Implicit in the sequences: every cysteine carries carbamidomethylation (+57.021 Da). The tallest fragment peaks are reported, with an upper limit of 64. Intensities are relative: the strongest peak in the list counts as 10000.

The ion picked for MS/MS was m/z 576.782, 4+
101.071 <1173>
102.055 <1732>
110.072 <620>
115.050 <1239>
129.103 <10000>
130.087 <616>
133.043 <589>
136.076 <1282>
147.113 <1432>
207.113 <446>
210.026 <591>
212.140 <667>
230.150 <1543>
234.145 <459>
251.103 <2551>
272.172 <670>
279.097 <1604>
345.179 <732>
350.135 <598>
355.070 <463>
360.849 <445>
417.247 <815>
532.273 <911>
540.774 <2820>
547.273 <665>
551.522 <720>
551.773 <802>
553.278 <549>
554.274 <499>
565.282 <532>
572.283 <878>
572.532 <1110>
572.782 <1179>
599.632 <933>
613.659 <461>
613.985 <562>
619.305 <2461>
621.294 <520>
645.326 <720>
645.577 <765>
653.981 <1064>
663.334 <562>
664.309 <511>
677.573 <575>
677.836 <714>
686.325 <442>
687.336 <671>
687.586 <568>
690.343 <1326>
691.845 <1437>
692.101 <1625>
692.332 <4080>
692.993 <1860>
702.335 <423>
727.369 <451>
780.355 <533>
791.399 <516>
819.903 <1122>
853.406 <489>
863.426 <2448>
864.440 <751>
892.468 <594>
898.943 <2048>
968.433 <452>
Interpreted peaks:
101.071  Q immonium
129.103  y(1)-18
130.087  y(1)-17
136.076  Y immonium
147.113  y(1)
212.140  b(2)-18
230.150  b(2)
345.179  b(3)
350.135  internal-DYA
417.247  y(4)
532.273  y(5)
551.522  y(21)^4
551.773  y(21)^4+i
554.274  b(11)^2
572.283  p-18^4
572.532  p-17^4
572.782  p-17^4+i
599.632  y(18)^3
619.305  y(6)
653.981  y(19)^3
663.334  y(12)^2
690.343  y(7)
692.332  y(20)^3
727.369  y(13)^2
780.355  b(8)
791.399  y(15)^2
819.903  y(16)^2
853.406  y(8)
863.426  y(17)^2
898.943  y(18)^2
968.433  y(9)
What it could be:
1. TKDYASGGAQKTKDYASDAAQK | 99%
Modified residues: none | Monoisotopic mass: 2303.1030 Da | Bonds covered: 18 of 21 | Measured neutral mass: 2303.099 Da | Order not shown by the fragments: T12-K13, A19-Q21

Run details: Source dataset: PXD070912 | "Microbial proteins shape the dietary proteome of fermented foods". Sample details: material: tempeh; extract: SDS lysate, S-Trap tryptic peptides. Proteolysis was carried out with trypsin. Data were collected with HCD fragmentation on Orbitrap Exploris 480.